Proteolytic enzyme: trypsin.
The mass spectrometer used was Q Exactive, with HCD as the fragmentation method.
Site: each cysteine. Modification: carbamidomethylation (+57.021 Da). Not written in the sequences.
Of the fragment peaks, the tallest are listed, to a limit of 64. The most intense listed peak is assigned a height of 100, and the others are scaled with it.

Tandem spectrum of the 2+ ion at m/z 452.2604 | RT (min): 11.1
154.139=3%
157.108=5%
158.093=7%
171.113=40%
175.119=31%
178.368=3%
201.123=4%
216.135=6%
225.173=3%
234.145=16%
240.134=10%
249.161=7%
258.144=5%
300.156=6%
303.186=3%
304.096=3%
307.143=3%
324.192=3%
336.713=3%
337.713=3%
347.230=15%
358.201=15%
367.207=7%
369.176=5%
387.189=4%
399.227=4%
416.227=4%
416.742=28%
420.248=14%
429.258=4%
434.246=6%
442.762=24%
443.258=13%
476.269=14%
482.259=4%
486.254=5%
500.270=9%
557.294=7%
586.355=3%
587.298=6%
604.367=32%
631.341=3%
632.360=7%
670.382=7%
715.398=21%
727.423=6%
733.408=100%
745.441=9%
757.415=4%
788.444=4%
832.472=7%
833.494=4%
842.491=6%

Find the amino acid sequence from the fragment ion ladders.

Neutral precursor mass: 902.506 Da, from m/z 452.2604 at charge 2+.

y series read C-terminus first; origin at water plus a proton (19.018):
y2 234.145: +215.127 = possibly K + S
y3 347.230: +113.085 = L/I
y4 476.269: +129.039 = E
y5 604.367: +128.098 = K
y6 733.408: +129.041 = E
y7 832.472: +99.064 = V
From the last y ion to the whole peptide (MH+): 71.04 = A

Stepping through the b ions from the N-terminus, beginning from a proton (1.007):
b2 171.113: +170.106 = possibly A + V, or G + L/I
b3 300.156: +129.043 = E
b5 557.294: +257.138 = possibly E + K, or R + T
b6 670.382: +113.088 = L/I
b7 757.415: +87.033 = S
From the final b ion to the whole peptide (MH+ minus water): 128.09 = K

The peptide comes out as AVEKELSK, calculated mass 902.507 Da. The masses do not tell L from I, so that choice is not read from the ladders.

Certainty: secure, 99%
Peak labels: 733.41 y6, 171.11 b2, 604.37 y5, 416.74 y7 2+, 715.40 y6-H2O, 234.15 y2, 347.23 y3, 358.20 y6-H2O 2+, 476.27 y4, 443.26 precursor-H2O 2+, 240.13 int(EK-H2O), 500.27 int(EKEL), 670.38 b6, 367.21 y6 2+, 832.47 y7, 557.29 b5, 216.14 y2-H2O, 300.16 b3, 258.14 int(EK), 486.25 int(VEKE), 369.18 int(EKE-H2O), 387.19 int(EKE), 201.12 int(LS), 757.42 b7, 586.36 y5-H2O